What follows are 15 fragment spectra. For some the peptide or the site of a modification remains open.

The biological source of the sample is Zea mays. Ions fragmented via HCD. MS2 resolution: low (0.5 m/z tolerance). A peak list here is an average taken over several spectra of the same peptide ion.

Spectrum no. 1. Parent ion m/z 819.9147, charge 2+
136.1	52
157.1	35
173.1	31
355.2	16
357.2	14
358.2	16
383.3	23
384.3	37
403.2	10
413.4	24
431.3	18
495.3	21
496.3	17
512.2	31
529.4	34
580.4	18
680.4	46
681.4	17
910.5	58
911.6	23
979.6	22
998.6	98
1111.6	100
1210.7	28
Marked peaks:
680.4 y6
910.5 y8 +ET
157.1 b2 +VG
529.4 b6
979.6 y9-18
998.6 b11-18
136.1 immonium Y
681.4 y6 isotope
911.6 y8 isotope
Rank 1: VGGDTVLSETGELYAK
Confidence: 0.90
Calculated mass: 1637.8148 Da

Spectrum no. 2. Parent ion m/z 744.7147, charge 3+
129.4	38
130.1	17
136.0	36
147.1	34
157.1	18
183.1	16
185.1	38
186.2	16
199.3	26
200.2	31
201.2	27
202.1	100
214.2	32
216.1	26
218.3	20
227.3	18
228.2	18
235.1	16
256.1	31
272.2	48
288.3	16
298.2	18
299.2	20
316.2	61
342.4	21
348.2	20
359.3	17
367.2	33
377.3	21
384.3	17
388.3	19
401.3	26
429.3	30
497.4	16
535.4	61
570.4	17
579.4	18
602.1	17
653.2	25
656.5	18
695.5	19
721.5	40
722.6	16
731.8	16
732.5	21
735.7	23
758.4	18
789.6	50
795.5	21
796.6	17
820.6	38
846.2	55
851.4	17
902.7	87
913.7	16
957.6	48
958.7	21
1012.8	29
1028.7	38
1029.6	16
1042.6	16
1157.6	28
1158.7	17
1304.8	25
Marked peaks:
147.1 y1 +K
218.3 y2 +A
388.3 y4 +GL
535.4 y5 +F
721.5 y7 +AD
820.6 y8 +V
957.6 y9 +H
1028.7 y10 +A
1157.6 y11 +E
579.4 y11^2+
1304.8 y12 +F
653.2 y12^2+
789.6 y15^2+ +DSA
846.2 y16^2+ +L
902.7 y17^2+ +L
602.1 y17^3+
202.1 b2 +SN
316.2 b3 +N
429.3 b4 +I
130.1 y1-17
200.2 y2-18
570.4 y11-18^2+
185.1 b2-17
298.2 b3-18
299.2 b3-17
288.3 a3
722.6 y7 isotope
958.7 y9 isotope
1029.6 y10 isotope
1158.7 y11 isotope
Rank 1: SNNILLDSAFEAHVADFGLAK
Confidence: 0.99
Calculated mass: 2231.1222 Da

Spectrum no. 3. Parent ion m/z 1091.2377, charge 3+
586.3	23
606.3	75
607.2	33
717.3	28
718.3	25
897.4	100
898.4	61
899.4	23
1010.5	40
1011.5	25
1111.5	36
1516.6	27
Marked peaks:
606.3 y6
897.4 y8 +YQ
1010.5 y9 +L
1111.5 y10 +T
1516.6 y13 +FEE
717.3 y7-17
607.2 y6 isotope
898.4 y8 isotope
1011.5 y9 isotope
Rank 1: TLLVSAPGLGQ[+0.9840]YISGAILFEETLYQSTVDGK
Confidence: 0.55
Alternatives: TLLVSAPGLGQYISGAILFEETLYQ[+0.9840]STVDGK, probability 0.05

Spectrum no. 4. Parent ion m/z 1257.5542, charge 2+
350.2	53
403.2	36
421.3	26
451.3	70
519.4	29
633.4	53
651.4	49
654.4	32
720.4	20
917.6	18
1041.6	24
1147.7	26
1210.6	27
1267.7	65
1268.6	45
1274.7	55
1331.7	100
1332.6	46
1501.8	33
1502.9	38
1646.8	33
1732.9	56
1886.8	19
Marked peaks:
654.4 y6
1274.7 y12
1331.7 y13 +G
1501.8 y15 +GL
1732.9 y18 +SGS
451.3 b4
651.4 b6-18
1332.6 y13 isotope
1502.9 y15 isotope
Rank 1: TFSDMSISGSGLGGLSTDM[+15.9949]DSFASK
Confidence: 0.90
Calculated mass: 2513.0938 Da

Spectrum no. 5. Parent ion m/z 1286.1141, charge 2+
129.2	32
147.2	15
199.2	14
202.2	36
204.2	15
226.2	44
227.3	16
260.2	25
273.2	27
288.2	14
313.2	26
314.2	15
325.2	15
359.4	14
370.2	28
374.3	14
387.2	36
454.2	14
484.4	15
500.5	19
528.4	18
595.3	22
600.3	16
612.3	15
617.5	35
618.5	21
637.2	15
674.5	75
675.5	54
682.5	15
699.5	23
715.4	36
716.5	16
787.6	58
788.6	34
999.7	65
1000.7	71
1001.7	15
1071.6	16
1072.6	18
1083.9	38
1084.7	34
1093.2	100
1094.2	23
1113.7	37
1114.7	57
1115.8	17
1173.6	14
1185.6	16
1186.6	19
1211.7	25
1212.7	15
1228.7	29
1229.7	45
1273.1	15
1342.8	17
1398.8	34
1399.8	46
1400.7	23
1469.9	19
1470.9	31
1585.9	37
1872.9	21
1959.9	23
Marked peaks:
147.2 y1 +K
260.2 y2 +L
617.5 y5 +PFL
674.5 y6 +G
787.6 y7 +L
999.7 y9 +PD
1114.7 y10 +N[+0.9840]
1399.8 y13 +GLD
1470.9 y14 +A
1585.9 y15 +D
1872.9 y18 +GTE
1093.2 y21^2+ +PQS
1185.6 y23^2+ +AN
202.2 b2 +SN
273.2 b3 +A
387.2 b4 +N
484.4 b5 +P
612.3 b6 +Q
699.5 b7 +S
129.2 y1-18
1211.7 y11-18
370.2 b4-17
595.3 b6-17
682.5 b7-17
359.4 a4
1229.7 y11 or b13
1342.8 y12 or b14
788.6 y7 isotope
1115.8 y10 isotope
1400.7 y13 isotope
Rank 1: SNANPQSGTEDAGLDN[+0.9840]PDLGPFLLK
Confidence: 0.99
Calculated mass: 2570.2136 Da

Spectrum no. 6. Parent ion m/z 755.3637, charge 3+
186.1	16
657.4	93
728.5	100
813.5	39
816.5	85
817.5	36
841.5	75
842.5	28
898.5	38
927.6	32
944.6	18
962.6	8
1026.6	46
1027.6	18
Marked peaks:
816.5 y7
944.6 y8 +Q
657.4 b7
728.5 b8 +A
841.5 b9 +I
898.5 b10 +G
1026.6 b11 +Q
927.6 y8-17
813.5 a9
817.5 y7 isotope
842.5 b9 isotope
1027.6 b11 isotope
Rank 1: RGSSGPDAIGQM[+15.9949]FQGPELWSK
Confidence: 0.90
Calculated mass: 2263.0692 Da

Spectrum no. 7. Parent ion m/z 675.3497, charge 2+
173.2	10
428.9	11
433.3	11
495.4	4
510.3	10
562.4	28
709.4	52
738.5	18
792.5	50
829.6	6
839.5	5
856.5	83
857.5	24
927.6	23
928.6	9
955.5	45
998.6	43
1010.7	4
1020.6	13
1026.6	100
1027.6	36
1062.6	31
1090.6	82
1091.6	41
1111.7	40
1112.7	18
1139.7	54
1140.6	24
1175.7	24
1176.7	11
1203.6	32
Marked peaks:
433.3 b3 +RYI
562.4 b4 +E
709.4 b5 +M[+15.9949]
856.5 b6 +F
428.9 b6^2+
510.3 b7^2+ +Y
1090.6 b8 +A
1203.6 b9 +L
839.5 b6-17
1175.7 y9-18 or a9
857.5 b6 isotope
1091.6 b8 isotope
Rank 1: RYIEM[+15.9949]FYALK
Confidence: 0.99
Calculated mass: 1348.6849 Da

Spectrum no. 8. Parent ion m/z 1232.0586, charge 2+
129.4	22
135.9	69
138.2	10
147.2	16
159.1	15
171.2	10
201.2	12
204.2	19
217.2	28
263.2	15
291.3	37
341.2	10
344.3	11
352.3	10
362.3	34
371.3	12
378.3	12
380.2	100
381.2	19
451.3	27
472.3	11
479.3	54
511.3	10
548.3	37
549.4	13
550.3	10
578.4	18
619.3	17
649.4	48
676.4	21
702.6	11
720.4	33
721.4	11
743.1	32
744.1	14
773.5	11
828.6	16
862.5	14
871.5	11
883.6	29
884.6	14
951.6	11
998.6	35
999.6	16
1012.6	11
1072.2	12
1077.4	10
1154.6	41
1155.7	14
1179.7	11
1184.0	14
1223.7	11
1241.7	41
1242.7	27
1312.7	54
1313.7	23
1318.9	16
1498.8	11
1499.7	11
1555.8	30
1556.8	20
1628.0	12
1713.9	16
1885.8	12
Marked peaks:
147.2 y1 +K
204.2 y2 +G
291.3 y3 +S
362.3 y4 +A
548.3 y5 +W
649.4 y6 +T
720.4 y7 +A
883.6 y8 +Y
998.6 y9 +D
1154.6 y11 +GV
1241.7 y12 +S
1312.7 y13 +A
1498.8 y14 +W
1555.8 y15 +G
1713.9 y17 +SA
1885.8 y19 +GD
217.2 b2 +TD
380.2 b3 +Y
479.3 b4 +V
578.4 b5 +V
344.3 y4-18
702.6 y7-18
352.3 a3
451.3 a4
159.1 immonium W
381.2 b3 isotope
549.4 y5 isotope
721.4 y7 isotope
884.6 y8 isotope
999.6 y9 isotope
1155.7 y11 isotope
1242.7 y12 isotope
1313.7 y13 isotope
1499.7 y14 isotope
1556.8 y15 isotope
Rank 1: TDYVVGDSAGWASGVDYATWASGK
Confidence: 0.99
Calculated mass: 2462.1026 Da

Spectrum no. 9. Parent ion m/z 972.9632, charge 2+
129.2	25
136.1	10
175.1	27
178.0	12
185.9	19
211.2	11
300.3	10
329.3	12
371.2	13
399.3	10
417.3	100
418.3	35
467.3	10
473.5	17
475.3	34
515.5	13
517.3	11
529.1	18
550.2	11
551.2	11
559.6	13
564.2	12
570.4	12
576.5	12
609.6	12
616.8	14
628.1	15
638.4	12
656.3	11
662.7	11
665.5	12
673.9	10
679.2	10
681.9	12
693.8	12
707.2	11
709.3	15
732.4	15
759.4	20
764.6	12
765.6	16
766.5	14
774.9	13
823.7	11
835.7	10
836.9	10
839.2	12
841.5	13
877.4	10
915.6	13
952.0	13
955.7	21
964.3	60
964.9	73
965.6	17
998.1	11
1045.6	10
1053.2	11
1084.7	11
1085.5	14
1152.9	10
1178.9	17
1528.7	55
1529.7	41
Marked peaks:
175.1 y1 +R
417.3 y5
732.4 y8 +EAD
1045.6 y11 +ALE
570.4 b5
1084.7 b10
1528.7 b14
399.3 y5-18
129.2 a1
964.3 precursor-18^2+
964.9 precursor-17^2+
418.3 y5 isotope
1529.7 b14 isotope
Rank 1: RVQGEVC[+57.0215]AALEEADGGGAR
Confidence: 0.90
Calculated mass: 1943.9119 Da

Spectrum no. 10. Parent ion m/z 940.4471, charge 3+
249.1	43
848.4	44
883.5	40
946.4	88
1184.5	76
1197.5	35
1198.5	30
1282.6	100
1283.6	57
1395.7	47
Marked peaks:
946.4 y8
1282.6 b11
1395.7 b12 +I
1283.6 b11 isotope
Rank 1: VLQHDLFTNDVIYSEVVFDM[+15.9949]GSM[+15.9949]K
Confidence: 0.60

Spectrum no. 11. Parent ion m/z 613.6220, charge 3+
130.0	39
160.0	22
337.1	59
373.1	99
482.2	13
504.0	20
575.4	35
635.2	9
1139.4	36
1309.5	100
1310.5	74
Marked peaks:
575.4 y10^2+
130.0 y1-17
Rank 1: SAADDDDDQKHVAVPQK
Confidence: 0.60

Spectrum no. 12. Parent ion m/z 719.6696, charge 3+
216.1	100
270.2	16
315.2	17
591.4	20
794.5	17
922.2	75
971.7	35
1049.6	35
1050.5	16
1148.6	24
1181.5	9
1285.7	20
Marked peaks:
591.4 y5
1049.6 y9
1148.6 y10 +V
1285.7 y11 +H
922.2 y17^2+
971.7 y18^2+ +V
216.1 b2 +TN
315.2 b3 +V
1050.5 y9 isotope
Rank 1: TNVATQEGAHVVEDDVDETK
Confidence: 0.90
Calculated mass: 2155.9869 Da

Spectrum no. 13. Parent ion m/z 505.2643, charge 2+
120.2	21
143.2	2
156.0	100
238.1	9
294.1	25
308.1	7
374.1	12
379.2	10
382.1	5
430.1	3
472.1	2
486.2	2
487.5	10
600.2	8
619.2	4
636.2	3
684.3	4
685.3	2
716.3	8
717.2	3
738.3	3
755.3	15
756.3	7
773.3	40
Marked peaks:
156.0 y1 +H
374.1 y3 +FA
716.3 y7
773.3 y8 +G
294.1 b3 +VHG
636.2 b7
619.2 b7-17
379.2 a4
755.3 y8-18 or a8
120.2 immonium F
717.2 y7 isotope
Rank 1: VHGLAGTFAH
Confidence: 0.90
Calculated mass: 1008.5141 Da

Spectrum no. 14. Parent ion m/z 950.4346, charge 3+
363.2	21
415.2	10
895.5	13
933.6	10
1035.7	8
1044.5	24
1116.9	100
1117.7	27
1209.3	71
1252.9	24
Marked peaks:
363.2 y3 +SEK
1116.9 y22^2+
1209.3 y25^2+ +GGA
1252.9 y26^2+ +S
1035.7 y20-18^2+
415.2 b5-18
1044.5 y20^2+ or b13-18
Rank 1: SGSNSGGAGSSNVNQGNDRSPAEALTASEK
Confidence: 0.60

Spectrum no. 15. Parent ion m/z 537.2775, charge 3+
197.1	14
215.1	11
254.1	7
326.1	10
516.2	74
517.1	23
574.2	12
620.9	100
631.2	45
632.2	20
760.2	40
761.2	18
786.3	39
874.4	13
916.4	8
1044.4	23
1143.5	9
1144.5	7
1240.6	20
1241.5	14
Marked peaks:
574.2 y5
786.3 y7 +PD
1044.4 y9 +EE
1143.5 y10 +V
1240.6 y11 +P
620.9 y11^2+
1144.5 y10 isotope
1241.5 y11 isotope
Rank 1: VGAAAPVEEPDKEAAR
Confidence: 0.90
Calculated mass: 1608.8107 Da